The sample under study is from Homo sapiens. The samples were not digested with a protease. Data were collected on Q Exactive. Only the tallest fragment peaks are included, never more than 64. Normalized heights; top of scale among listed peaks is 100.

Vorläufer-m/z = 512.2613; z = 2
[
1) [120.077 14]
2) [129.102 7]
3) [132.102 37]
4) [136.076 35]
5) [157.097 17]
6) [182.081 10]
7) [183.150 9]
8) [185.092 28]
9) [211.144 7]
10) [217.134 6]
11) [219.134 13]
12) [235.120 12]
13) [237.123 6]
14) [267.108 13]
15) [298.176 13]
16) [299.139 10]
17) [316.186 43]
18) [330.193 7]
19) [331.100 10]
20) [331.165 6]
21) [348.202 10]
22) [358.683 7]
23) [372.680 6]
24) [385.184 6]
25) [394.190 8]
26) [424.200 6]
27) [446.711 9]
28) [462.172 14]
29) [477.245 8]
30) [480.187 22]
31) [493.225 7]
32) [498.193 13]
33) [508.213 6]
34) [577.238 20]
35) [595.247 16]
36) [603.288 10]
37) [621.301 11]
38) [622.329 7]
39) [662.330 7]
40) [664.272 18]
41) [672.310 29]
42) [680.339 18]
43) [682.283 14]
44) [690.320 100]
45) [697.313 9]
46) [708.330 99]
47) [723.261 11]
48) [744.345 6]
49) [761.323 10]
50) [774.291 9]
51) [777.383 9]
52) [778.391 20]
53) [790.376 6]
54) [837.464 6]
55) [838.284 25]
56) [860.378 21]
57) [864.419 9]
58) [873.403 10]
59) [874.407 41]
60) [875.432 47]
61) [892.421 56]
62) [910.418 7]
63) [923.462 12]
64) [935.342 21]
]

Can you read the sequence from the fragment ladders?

The 2+ precursor ion, m/z 512.2613, has neutral mass 1022.508 Da.

y series, reading in from the C-terminus, initial value water plus a proton (19.018):
y1 132.102: +113.084 = L/I
y2 219.134: +87.032 = S
y3 316.186: +97.052 = P
y 910.418: +594.232 = unidentified residues
Delta mass, final y ion to intact peptide (MH+): 113.10 = L/I

We read the b series from the N-terminus, starting from a proton (1.007):
b2 211.144: +210.137 = a gap that may be L/I + P (this step gives no order)
b3 348.202: +137.058 = H
b4 477.245: +129.043 = E
b6 621.301: +144.056 = a gap that may be G + S (this step gives no order)
b7 708.330: +87.029 = S
b9 892.421: +184.091 = a gap that may be P + S (this step gives no order)
Last b ion to whole peptide (MH+, less water): 113.08 = L/I

b 211.144 plus y 910.418 differs from the neutral mass plus two protons by 97.04 = P

Together the steps give LPHE[144.056]SPSL, with each open stretch written as its mass. Each L may be isoleucine.

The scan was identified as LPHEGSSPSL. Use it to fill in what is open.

144.056 Da is GS, whose residues add up to 144.053.
The peptide's calculated mass is 1022.503 Da.

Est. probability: 99%
Marked peaks: {"132.102": "y(1)", "219.134": "y(2)", "316.186": "y(3)", "910.418": "y(9)", "211.144": "b(2)", "348.202": "b(3)", "477.245": "b(4)", "621.301": "b(6)", "708.330": "b(7)", "892.421": "b(9)", "446.711": "b(9) 2+", "298.176": "y(3)-H2O", "330.193": "b(3)-H2O", "603.288": "b(6)-H2O", "690.320": "b(7)-H2O", "394.190": "b(8)-H2O 2+", "874.407": "b(9)-H2O", "183.150": "a(2)", "680.339": "a(7)", "864.419": "a(9)", "157.097": "int SP-CO", "185.092": "int SP", "235.120": "int PH", "267.108": "int HE", "508.213": "int PHEGS", "595.247": "int PHEGSS"}